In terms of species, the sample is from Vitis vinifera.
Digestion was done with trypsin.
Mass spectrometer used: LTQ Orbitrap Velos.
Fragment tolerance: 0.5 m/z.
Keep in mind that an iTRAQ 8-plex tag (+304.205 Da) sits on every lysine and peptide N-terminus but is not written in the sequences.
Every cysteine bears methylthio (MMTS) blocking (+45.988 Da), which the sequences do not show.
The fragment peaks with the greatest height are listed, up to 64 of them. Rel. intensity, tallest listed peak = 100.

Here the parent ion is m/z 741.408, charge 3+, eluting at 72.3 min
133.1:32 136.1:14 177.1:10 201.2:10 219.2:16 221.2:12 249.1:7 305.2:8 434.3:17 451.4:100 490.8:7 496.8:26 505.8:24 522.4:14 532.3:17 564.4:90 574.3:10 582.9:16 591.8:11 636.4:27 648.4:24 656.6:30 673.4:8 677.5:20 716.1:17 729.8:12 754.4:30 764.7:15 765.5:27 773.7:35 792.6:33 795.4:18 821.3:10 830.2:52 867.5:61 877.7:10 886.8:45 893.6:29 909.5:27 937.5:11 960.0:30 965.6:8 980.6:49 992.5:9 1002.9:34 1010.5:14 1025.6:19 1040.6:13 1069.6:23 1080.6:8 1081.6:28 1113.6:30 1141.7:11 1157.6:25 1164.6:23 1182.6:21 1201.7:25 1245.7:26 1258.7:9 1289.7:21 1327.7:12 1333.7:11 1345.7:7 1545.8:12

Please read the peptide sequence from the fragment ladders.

Precursor (3+) at m/z 741.408: neutral mass 2221.202 Da.

y series, C-terminal residue first, counted from water plus a proton (19.018):
y1 451.4: +432.4 = K(+304.21)
y2 564.4: +113.0 = L/I
y3 677.5: +113.1 = L/I
y4 792.6: +115.1 = D
y5 893.6: +101.0 = T
y6 1040.6: +147.0 = F
y7 1141.7: +101.1 = T
End of the y ladder to MH+: 1080.5 = a gap (residues unknown)

b ions, from the N-terminus, starting at a proton (1.007):
b1 434.3: +433.3 = E with the terminal +304.21
b3 648.4: +214.1 = a gap that could be D + V, or L/I + T
b4 795.4: +147.0 = F
b5 909.5: +114.1 = N
b6 1010.5: +101.0 = T
b7 1081.6: +71.1 = A
b8 1182.6: +101.0 = T
b(n) 1545.8: +363.2 = a gap (residues unknown)
Subtracting water and the last b ion from MH+: 658.4 = a gap (residues unknown)

Result: E[214.1 Da]FNTATFTDLLK, incomplete where a mass is shown. Leu and Ile weigh the same, so both are written L.

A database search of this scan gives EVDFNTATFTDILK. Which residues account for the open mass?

VD accounts for the 214.1 gap (calc. 214.095).
The whole peptide comes to 2221.209 Da, against 2221.202 measured.

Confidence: high, 99%
Annotation: b1 434.3 | y1 451.4 | b6++ 505.8 | b7-H2O++ 532.3 | y2 564.4 | b8-H2O++ 582.9 | b8++ 591.8 | b3 648.4 | b9-H2O++ 656.6 | y3 677.5 | b10++ 716.1 | b11++ 773.7 | y4 792.6 | b4 795.4 | b12++ 830.2 | b13-H2O++ 877.7 | b13++ 886.8 | y5 893.6 | b5 909.5 | b6-H2O 992.5 | b6 1010.5 | y6 1040.6 | b7 1081.6 | y7 1141.7 | b8-H2O 1164.6 | b8 1182.6 | b11 1545.8